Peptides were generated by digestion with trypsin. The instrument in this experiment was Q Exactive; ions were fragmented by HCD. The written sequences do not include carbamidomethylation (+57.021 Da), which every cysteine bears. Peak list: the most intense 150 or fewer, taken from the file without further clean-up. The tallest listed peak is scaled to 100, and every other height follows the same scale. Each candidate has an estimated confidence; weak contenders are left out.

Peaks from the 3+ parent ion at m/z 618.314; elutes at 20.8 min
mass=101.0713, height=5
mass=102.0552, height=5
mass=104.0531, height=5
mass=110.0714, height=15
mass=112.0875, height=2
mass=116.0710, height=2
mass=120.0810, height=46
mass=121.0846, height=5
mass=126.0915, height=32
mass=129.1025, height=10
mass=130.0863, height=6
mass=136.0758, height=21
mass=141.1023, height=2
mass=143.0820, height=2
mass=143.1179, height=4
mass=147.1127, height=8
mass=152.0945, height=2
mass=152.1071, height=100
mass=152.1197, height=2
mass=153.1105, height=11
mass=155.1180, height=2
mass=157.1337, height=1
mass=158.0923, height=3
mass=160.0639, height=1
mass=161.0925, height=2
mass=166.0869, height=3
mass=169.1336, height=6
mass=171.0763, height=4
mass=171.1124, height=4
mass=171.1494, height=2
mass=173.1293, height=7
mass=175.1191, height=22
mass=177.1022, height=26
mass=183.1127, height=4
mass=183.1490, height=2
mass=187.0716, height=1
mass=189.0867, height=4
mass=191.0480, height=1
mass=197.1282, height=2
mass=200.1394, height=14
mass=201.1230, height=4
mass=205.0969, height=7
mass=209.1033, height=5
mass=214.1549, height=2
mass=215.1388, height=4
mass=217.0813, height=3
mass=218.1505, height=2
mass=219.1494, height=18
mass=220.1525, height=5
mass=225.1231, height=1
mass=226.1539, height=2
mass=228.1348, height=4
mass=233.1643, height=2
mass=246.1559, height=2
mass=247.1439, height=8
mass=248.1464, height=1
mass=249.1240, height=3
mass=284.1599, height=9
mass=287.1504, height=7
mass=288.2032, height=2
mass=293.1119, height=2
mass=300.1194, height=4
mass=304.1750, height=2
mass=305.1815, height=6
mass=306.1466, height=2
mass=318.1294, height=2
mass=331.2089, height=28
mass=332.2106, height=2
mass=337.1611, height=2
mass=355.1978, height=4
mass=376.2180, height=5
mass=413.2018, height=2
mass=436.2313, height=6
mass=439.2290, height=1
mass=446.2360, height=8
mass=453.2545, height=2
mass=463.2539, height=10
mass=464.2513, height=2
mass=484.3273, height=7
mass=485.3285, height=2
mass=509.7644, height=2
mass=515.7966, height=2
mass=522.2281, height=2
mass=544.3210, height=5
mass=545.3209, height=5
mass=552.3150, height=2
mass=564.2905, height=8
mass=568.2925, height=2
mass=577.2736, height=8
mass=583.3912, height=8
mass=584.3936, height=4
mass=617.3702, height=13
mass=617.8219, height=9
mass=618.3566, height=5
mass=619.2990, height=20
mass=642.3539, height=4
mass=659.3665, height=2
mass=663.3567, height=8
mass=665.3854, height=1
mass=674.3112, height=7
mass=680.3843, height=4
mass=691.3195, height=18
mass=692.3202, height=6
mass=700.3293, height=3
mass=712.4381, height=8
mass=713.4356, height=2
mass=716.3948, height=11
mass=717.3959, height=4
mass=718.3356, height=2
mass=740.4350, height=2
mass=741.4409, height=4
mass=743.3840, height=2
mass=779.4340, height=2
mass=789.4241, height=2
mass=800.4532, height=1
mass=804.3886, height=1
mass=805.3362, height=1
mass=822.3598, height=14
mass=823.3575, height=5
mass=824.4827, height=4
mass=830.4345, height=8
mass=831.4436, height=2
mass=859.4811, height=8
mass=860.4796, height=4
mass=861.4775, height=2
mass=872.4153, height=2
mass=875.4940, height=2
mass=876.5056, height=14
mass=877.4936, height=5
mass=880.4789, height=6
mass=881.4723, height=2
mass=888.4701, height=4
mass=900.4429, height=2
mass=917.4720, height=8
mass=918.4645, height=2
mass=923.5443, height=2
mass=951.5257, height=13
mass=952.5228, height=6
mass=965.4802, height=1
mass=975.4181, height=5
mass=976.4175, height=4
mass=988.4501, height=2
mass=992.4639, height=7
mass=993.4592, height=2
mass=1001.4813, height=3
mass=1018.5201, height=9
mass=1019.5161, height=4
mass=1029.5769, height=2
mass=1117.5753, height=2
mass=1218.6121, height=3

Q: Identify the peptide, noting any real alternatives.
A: GFTSEITVTSNGK(cr)SASAK
Estimated probability: 0.99

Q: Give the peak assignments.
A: {"102.0552": "imm E", "120.0810": "imm F", "121.0846": "imm F isotope", "129.1025": "y1-H2O", "130.0863": "y1-NH3", "147.1127": "y1", "177.1022": "a2", "200.1394": "y2-H2O", "201.1230": "y2-NH3", "205.0969": "b2", "218.1505": "y2", "300.1194": "int TSE-H2O", "305.1815": "y3", "306.1466": "b3", "318.1294": "int TSE", "355.1978": "int K(cr)SA", "376.2180": "y4", "463.2539": "y5", "509.7644": "y10 2+", "522.2281": "b5", "642.3539": "y6-NH3", "659.3665": "y6", "716.3948": "y7", "717.3959": "y7 isotope", "718.3356": "b7-H2O", "830.4345": "y8", "831.4436": "y8 isotope", "900.4429": "y9-NH3", "917.4720": "y9", "1001.4813": "y10-NH3", "1018.5201": "y10", "1019.5161": "y10 isotope", "1117.5753": "y11", "1218.6121": "y12"}